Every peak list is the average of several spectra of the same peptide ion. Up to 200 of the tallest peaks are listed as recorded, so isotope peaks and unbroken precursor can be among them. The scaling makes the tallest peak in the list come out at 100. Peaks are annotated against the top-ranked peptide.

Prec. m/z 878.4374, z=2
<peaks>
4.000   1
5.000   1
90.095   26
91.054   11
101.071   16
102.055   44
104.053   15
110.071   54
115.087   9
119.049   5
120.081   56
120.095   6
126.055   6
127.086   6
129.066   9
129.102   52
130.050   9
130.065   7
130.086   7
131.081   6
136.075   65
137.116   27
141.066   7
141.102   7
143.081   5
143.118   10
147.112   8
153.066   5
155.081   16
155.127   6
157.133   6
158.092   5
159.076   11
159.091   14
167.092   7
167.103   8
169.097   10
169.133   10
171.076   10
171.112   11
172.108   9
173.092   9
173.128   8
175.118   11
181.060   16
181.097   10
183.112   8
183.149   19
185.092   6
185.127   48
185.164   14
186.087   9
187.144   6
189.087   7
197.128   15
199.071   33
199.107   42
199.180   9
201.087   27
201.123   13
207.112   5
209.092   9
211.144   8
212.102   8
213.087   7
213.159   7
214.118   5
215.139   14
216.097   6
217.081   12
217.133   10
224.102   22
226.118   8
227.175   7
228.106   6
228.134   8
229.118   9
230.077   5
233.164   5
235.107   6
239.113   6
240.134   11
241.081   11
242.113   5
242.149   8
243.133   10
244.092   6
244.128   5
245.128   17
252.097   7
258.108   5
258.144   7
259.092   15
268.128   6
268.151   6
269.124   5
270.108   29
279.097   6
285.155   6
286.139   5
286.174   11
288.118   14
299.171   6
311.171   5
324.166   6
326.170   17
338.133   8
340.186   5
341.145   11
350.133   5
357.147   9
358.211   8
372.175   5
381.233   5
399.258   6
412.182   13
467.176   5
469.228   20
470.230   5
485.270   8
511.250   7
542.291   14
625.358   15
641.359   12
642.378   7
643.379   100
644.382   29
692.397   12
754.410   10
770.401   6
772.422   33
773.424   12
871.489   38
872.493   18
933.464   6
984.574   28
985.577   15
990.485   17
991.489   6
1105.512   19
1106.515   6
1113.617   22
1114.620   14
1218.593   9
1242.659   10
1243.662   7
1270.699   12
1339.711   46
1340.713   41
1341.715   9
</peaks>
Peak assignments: y1 at 185.13, y2 at 286.17, y3 at 399.26, y5 at 643.38, y6 at 772.42, y7 at 871.49, y8 at 984.57, y9 at 1113.62, y10 at 1242.66, y11 at 1339.71, y13++ at 770.40, b2 at 217.08, b3 at 288.12, y6-H2O at 754.41, b2-H2O at 199.07, b3-H2O at 270.11, a1 at 102.06, a2 at 189.09, internal VEP at 326.17, internal PFL at 358.21, internal EEL at 372.18, internal PEEL at 469.23, imm(F) at 120.08, internal PEEL isotope at 470.23, y5 isotope at 644.38, y6 isotope at 773.42, y7 isotope at 872.49, y8 isotope at 985.58, y9 isotope at 1114.62, y10 isotope at 1243.66, y11 isotope at 1340.71, y11 2nd isotope at 1341.72
Likeliest peptide: ESAEPEELVEPFLTR(+10.01)
Confidence: 99%
Other candidates: none
Mods: a heavy SILAC label on R15; Formula: C71[13C]6H120N14[15N]4O28; Backbone bonds with an ion: 12 of 14; Source protein: Exoribonuclease 2 (rnb, P30850); Protein's organism: Escherichia coli; Residues whose order the peaks leave open: E1-S2, P11-F12

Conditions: The sample material stems from Escherichia coli. MS2 fragmentation method: HCD.